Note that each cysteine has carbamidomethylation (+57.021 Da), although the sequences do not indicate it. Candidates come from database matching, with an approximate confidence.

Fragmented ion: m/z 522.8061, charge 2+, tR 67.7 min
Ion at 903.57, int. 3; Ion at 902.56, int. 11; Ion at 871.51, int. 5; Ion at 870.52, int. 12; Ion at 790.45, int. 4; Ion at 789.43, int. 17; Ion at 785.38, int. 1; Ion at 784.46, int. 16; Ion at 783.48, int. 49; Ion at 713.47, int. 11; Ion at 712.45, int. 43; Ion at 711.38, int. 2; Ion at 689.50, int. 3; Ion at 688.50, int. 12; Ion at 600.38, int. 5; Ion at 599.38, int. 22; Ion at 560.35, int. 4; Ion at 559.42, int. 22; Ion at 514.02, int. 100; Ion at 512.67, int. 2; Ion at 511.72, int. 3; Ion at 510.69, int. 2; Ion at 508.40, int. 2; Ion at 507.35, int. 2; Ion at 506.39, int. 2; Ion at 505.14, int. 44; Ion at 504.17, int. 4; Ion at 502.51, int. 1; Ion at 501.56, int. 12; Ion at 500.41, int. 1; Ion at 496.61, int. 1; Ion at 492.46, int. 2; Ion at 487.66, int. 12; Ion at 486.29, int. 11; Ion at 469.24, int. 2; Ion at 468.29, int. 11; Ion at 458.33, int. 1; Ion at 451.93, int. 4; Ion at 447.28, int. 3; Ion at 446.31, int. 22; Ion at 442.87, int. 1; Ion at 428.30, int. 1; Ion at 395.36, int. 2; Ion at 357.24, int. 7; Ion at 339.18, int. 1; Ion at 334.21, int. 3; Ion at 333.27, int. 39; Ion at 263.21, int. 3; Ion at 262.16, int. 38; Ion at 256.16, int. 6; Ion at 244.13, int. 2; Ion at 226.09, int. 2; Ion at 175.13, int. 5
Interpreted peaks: 262.16 is y2, 333.27 is y3, 446.31 is y4, 599.38 is b5, 712.45 is b6, 783.48 is b7, 870.52 is a8, 514.02 is parent-H2O++, 447.28 is y4 iso1, 600.38 is b5 iso1, 713.47 is b6 iso1, 784.46 is b7 iso1
Candidate: LLESRLADK
Reliability: about even, 40%
Lower-ranked matches: NKGGETVVLK (less likely, 25%)

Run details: The biological material was derived from Mus musculus. Hippocampus total protein extracted, in-solution digested with trypsin/LysC; nanoLC C18 gradient 3–40% acetonitrile over 50 min, Orbitrap Fusion, data-dependent top-40 CID/HCD; MaxQuant label-free quantification. Digestion of the proteins employed trypsin. Mass spectrometer Orbitrap Fusion ETD, fragmentation CID. Fragments were measured at unit resolution, so match them within 0.5 m/z.